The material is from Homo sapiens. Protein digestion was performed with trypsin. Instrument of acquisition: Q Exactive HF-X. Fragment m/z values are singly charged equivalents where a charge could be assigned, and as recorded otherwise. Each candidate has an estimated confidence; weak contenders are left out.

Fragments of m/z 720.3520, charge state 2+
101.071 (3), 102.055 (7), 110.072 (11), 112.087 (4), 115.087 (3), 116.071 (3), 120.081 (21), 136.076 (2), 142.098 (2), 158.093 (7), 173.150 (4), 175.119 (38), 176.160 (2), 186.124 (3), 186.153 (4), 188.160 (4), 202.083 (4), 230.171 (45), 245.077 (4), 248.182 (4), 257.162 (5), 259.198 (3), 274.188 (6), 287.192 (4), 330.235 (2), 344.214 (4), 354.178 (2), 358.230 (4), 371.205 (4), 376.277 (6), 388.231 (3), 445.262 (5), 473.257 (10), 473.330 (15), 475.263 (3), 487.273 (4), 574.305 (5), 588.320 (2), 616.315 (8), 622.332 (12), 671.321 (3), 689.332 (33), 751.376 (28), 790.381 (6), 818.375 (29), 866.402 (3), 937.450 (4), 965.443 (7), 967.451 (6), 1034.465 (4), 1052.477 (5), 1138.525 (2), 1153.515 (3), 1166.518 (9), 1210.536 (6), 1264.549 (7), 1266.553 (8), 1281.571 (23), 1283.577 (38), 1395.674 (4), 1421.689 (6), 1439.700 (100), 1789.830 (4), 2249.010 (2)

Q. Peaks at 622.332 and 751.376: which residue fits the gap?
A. Delta = 129.044; match: glutamate (E) (residue mass 129.043).

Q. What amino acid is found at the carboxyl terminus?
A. R = arginine.

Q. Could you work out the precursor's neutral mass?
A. It is 1438.689 Da, since (m/z − 1.00728) × 2 gives that value.

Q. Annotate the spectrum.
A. parent (1439.70); whole tag (230.17); y1 (175.12); b5 (689.33); b6 (818.38); y6 (751.38); F immonium (120.08); y5 (622.33); b3 (473.26); b9 (1166.52); b7 (965.44); y1-17 (158.09); E immonium (102.06); y8 (967.45); y2 (274.19); a6 (790.38); y2-17 (257.16); b4 (574.31); b8 (1052.48); a3 (445.26); y3-17 (371.21); b1 (287.19); a7 (937.45); R-17 immonium (112.09); internal SN (202.08); b2 (344.21); internal DE (245.08); b8-18 (1034.47); y4 (475.26); b5-18 (671.32); y10 (1153.52); a1 (259.20); y3 (388.23); y7 (866.40); a9 (1138.53)

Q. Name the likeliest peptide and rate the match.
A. [TMT6plex]-GGETDEFSNVR
Certainty: very strong

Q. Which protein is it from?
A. Acyl-CoA-binding domain-containing protein 5 (ACBD5, Q5T8D3), residues 397 to 407.

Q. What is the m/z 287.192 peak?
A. The annotation at m/z 287.192 is b1, which stands for the first residue (G), charge 1+.

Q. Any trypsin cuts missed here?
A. None were missed.

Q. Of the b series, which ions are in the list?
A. b1, b2, b3, b4, b5, b6, b7, b8 and b9.